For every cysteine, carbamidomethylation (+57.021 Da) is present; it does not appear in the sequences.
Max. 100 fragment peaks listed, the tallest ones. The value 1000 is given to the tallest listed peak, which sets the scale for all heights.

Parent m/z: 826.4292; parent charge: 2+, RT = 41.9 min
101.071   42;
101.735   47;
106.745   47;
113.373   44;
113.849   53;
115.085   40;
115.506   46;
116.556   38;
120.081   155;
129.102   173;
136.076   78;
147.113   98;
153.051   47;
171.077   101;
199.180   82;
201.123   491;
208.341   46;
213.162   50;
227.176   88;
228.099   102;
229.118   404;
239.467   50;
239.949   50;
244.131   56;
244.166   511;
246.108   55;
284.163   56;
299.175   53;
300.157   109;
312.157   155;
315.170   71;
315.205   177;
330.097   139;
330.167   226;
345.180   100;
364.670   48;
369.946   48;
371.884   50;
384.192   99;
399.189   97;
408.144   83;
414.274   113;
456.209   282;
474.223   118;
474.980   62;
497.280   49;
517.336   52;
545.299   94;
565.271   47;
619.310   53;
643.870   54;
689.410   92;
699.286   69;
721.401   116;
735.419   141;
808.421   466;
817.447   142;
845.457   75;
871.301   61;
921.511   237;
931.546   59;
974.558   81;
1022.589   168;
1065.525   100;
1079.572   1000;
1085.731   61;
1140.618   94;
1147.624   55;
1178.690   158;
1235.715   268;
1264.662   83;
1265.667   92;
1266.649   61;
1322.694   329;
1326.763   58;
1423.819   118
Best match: DLTSGVGTLSGSYVAPK (99%)
Modified residues: none; Mass error: -1.6 ppm; Intensity explained: 56%; From protein: AP-1 complex subunit beta-1 (AP1B1, Q10567); Location: 704-720; Organism: Homo sapiens; Precursor neutral mass: 1650.844 Da; Order not shown by the fragments: D1-L2, S4-G5, G7-T8, G11-Y13
Peak annotations: 1079.572 y11 | 244.166 y2 | 201.123 a2 | 808.421 y8 | 229.118 b2 | 1322.694 y14 | 456.209 b5-H2O | 921.511 y9 | 330.167 b3 | 315.205 y3 | 129.102 y1-H2O | 312.157 b3-H2O | 474.223 b5 | 721.401 y7 | 414.274 y4 | 228.099 internal-TSG-H2O | 345.180 internal-TSGV | 147.113 y1 | 399.189 b4-H2O | 136.076 immonium Y | 244.131 internal-SGV | 246.108 internal-TSG

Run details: This sample is of Homo sapiens origin. Fragmentation used: HCD.